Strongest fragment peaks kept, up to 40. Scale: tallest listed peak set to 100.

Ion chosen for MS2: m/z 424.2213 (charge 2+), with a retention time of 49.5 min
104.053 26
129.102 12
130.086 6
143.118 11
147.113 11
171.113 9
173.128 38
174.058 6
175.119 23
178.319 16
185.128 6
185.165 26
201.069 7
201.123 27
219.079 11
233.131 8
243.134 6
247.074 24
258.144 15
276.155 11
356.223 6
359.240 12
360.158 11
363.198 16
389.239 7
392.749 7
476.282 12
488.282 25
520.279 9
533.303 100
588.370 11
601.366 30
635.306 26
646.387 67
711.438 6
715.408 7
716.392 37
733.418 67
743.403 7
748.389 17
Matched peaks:
  175.119 y1 +R
  359.240 y3 +LA
  488.282 y4 +E
  601.366 y5 +I
  716.392 y6 +D
  247.074 b2 +MD
  360.158 b3 +I
  219.079 a2
  104.053 Imm-M
Likeliest peptide: MDIELAR
Probability correct: 0.99
PTMs: none; Formula: C35H62N10O12S; Calculated monoisotopic mass: 846.4269 Da; Precursor error: +1.3 ppm; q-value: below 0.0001; Order not shown by the fragments: L5-A6

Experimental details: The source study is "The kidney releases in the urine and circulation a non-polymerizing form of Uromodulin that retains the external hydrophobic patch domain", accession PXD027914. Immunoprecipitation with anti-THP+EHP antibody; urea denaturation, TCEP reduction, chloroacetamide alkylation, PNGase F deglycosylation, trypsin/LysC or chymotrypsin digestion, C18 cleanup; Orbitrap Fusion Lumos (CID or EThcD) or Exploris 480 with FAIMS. Sample conditions: organism: Homo sapiens; method: Orbitrap Fusion Lumos, trypsin digest, EThcD. enzyme=trypsin. Fragmentation by HCD.